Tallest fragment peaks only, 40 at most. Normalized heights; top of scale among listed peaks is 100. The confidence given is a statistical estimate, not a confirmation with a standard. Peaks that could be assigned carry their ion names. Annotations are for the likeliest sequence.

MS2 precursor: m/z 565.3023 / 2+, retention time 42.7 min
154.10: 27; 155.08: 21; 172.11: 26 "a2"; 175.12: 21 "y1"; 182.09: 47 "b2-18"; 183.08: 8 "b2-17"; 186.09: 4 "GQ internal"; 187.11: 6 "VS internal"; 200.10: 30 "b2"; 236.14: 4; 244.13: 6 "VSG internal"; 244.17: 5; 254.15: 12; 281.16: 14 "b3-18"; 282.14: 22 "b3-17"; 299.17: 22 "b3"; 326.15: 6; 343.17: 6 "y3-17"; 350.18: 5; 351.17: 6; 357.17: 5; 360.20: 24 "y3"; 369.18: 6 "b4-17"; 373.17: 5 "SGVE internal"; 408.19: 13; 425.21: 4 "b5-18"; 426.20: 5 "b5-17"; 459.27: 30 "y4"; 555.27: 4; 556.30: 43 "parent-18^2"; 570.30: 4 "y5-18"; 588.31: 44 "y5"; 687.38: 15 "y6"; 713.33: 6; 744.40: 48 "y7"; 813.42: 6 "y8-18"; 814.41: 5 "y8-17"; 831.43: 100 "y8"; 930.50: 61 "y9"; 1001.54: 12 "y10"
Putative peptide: QAVSGVEVGQR
Confidence: firm, 99%
Elemental formula: C46H80N16O17; Monoisotopic mass: 1128.5887 Da; Mass error: +1.2 ppm; From protein: TPR domain protein (SPO3093, Q5LNW0); Residues: 50-60

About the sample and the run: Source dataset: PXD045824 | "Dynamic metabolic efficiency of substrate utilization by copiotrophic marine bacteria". Species listed for the study: Alteromonas macleodii and Ruegeria pomeroyi DSS-3. Protease: trypsin. Instrument for these spectra: Orbitrap Fusion.